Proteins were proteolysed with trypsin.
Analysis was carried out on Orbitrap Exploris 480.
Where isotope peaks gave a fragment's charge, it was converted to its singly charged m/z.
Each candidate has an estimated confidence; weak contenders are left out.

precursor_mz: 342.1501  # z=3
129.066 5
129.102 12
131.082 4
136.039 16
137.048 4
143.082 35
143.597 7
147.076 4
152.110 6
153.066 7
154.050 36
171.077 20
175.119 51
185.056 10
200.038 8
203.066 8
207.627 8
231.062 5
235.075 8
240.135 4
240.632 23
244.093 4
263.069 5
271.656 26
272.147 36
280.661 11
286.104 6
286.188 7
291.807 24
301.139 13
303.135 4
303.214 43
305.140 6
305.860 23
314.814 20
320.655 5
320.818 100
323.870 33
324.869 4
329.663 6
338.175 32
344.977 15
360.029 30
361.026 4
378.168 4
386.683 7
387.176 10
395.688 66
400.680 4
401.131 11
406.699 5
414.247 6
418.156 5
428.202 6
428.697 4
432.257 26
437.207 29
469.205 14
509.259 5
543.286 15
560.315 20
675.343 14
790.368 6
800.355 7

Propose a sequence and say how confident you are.
- SM[+15.9949]DDQEKR - 99%

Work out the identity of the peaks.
{"175.119": "y1", "303.214": "y2", "152.110": "y2^2", "432.257": "y3", "560.315": "y4", "280.661": "y4^2", "675.343": "y5", "338.175": "y5^2", "790.368": "y6", "395.688": "y6^2", "469.205": "y7^2", "235.075": "b2", "286.188": "y2-NH3", "143.597": "y2-NH3^2", "414.247": "y3-H2O", "207.627": "y3-H2O^2", "543.286": "y4-NH3", "271.656": "y4-H2O^2", "272.147": "y4-NH3^2", "329.663": "y5-NH3^2", "386.683": "y6-H2O^2", "387.176": "y6-NH3^2", "437.207": "y7-CH4SO^2", "171.077": "b2-CH4SO", "286.104": "b3-CH4SO", "401.131": "b4-CH4SO", "320.818": "parent-CH4SO^3", "203.066": "int. DD-CO", "231.062": "int. DD", "244.093": "int. DQ", "263.069": "int. M[+15.9949]D"}